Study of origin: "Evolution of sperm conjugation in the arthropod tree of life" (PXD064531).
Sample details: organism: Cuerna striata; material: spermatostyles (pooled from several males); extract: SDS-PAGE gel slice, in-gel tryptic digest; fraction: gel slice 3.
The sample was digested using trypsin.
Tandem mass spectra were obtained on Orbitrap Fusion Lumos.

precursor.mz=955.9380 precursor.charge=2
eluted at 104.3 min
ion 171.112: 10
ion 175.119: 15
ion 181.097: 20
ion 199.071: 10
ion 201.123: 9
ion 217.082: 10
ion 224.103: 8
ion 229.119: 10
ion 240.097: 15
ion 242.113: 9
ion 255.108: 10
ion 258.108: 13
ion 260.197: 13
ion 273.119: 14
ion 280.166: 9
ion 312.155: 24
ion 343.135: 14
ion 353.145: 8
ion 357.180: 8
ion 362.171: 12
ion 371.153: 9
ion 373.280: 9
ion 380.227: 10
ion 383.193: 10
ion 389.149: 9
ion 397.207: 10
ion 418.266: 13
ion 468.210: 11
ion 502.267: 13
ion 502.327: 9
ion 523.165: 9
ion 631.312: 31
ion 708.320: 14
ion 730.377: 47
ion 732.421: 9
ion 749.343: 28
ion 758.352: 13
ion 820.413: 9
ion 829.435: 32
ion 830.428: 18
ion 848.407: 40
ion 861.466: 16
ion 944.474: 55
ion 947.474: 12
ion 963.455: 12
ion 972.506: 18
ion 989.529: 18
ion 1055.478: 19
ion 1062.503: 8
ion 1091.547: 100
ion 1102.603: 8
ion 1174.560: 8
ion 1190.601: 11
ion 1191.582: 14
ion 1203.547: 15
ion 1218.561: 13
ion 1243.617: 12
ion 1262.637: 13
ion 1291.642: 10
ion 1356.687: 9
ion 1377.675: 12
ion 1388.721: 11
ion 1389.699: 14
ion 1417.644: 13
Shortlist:
1. GNTC(+57.02)TDC(+57.02)IQEMVELLK | 90%
Modified residues: carbamidomethylation on C4 and carbamidomethylation on C7 | Precursor mass error: +1.6 ppm | Matched intensity: 15% | Bond coverage: 10 of 15 | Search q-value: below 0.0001 | Observed mass: 1909.861 Da | Residues the ladder does not order: G1-T3, C4-T5, M11-V12, L15-K16
Matched peaks:
* 260.197 = y2 +LK
* 373.280 = y3 +L
* 502.327 = y4 +E
* 732.421 = y6 +MV
* 861.466 = y7 +E
* 989.529 = y8 +Q
* 1102.603 = y9 +I
* 1262.637 = y10 +C(+57.02)
* 1377.675 = y11 +D
* 273.119 = b3 +GNT
* 972.506 = y8-NH3
* 255.108 = b3-H2O